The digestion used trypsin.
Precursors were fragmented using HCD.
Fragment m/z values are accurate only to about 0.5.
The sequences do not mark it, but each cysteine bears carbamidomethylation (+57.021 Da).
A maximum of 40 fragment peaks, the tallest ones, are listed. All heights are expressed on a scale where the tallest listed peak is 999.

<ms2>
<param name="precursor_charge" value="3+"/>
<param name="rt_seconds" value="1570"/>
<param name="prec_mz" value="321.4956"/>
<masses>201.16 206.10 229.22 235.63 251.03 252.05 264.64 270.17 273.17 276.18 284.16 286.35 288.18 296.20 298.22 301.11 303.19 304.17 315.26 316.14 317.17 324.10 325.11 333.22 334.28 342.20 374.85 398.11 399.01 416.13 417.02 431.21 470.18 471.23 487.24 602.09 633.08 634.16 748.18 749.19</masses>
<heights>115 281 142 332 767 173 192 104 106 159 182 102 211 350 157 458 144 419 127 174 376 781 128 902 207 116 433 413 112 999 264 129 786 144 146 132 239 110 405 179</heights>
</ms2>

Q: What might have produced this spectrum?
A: TIDYHWK (confidence 99%)

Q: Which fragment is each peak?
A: y2 333.22 | y3 470.18 | y5++ 374.85 | y5 748.18 | y4++ 317.17 | y3++ 235.63 | y4 633.08 | y5 isotope 749.19 | y3 isotope 471.23 | y6++ 431.21 | y4 isotope 634.16

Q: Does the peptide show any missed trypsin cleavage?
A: None were missed.

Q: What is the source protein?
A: Spore coat protein B (cotB, P07789), residues 371 to 377.